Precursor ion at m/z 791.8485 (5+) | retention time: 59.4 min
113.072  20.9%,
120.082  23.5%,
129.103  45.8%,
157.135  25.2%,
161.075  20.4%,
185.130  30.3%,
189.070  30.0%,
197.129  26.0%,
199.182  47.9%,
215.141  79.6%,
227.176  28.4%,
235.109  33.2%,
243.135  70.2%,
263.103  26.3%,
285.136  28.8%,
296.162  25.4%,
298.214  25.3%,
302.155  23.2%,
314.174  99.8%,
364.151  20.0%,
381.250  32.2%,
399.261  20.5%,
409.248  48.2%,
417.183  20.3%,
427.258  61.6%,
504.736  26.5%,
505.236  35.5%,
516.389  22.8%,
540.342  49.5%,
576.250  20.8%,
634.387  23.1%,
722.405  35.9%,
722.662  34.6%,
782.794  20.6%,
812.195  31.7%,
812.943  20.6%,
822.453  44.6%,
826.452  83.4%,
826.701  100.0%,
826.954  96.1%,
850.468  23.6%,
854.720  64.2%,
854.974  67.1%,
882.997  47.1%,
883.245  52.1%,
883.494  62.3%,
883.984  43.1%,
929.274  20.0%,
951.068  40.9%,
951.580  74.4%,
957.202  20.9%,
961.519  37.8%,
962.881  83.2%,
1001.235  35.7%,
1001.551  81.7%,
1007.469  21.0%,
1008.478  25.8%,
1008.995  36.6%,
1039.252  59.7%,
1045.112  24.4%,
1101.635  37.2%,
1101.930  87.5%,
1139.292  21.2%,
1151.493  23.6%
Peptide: ELAILLGMLDPAEKDEKGMPVTARVVFVFGPDKKLK, probability 0.90
Chemical formula: C181H300N44O50S2; Matched intensity: 31%; Backbone bonds with an ion: 9 of 35; Taxon: Homo sapiens; Observed mass: 3954.206 Da; Stretches of unproven order: E1-L2, L6-D10, P11-D15, E16-K17, G18-M19, P20-D32, K33-K36
Peak identities: imm(F) = 120.082; y1-H2O+ = 129.103; a2+ = 215.141; b2+ = 243.135; b3-H2O+ = 296.162; internal LAI = 298.214; internal LGM = 302.155; b3+ = 314.174; a4+ = 399.261; b4-H2O+ = 409.248; internal GMLD = 417.183; b4+ = 427.258; y4+ = 516.389; b5+ = 540.342; y17+++ = 634.387; y21+++ = 782.794; y17++ = 951.068; y26+++ = 962.881; y19++ = 1045.112; y31+++ = 1139.292

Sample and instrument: Source species: Homo sapiens. Cleaved with trypsin. Ion dissociation was performed by HCD.